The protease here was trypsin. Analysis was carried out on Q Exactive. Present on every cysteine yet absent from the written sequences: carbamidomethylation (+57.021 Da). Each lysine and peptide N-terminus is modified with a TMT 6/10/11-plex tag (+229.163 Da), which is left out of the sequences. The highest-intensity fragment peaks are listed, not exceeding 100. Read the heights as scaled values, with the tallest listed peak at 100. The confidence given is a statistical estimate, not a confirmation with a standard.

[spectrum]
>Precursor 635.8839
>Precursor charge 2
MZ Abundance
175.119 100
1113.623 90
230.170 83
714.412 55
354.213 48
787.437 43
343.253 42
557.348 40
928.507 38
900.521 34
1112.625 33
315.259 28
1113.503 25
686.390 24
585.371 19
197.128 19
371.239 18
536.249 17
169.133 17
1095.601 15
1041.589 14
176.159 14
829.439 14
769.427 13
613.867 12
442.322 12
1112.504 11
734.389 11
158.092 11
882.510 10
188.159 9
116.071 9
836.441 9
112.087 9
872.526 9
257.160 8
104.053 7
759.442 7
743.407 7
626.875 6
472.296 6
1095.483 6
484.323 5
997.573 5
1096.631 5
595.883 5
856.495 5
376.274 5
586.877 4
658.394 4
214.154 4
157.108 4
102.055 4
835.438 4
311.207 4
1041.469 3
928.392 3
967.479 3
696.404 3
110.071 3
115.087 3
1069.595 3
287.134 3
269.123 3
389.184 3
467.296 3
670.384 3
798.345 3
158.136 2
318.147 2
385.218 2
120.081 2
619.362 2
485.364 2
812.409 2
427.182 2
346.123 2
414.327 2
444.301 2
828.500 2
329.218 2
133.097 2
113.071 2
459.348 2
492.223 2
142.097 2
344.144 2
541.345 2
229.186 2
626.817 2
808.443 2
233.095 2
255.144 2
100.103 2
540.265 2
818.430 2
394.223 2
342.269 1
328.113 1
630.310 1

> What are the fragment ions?
y1 = 175.119; y3 = 371.239; y4 = 484.323; y5 = 585.371; y6 = 714.412; y7 = 829.439; y8 = 928.507; b1 = 343.253; b2 = 442.322; b3 = 557.348; b4 = 686.390; b5 = 787.437; b6 = 900.521; b7 = 997.573; y1-H2O = 157.108; y1-NH3 = 158.092; y2-NH3 = 257.160; y3-NH3 = 354.213; y4-NH3 = 467.296; y6-H2O = 696.404; y7-NH3 = 812.409; b5-H2O = 769.427; b6-H2O = 882.510; a1 = 315.259; a2 = 414.327; a4 = 658.394; a5 = 759.442; a6 = 872.526; prec-H2O++ = 626.875; internal PV-CO = 169.133; internal PV = 197.128; internal DET-H2O = 328.113; internal VDE = 344.144; internal DET = 346.123; immonium E = 102.055; immonium R-NH3 = 112.087; intact tag = 230.170

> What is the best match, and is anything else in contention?
IVDETLPVR, probability 99%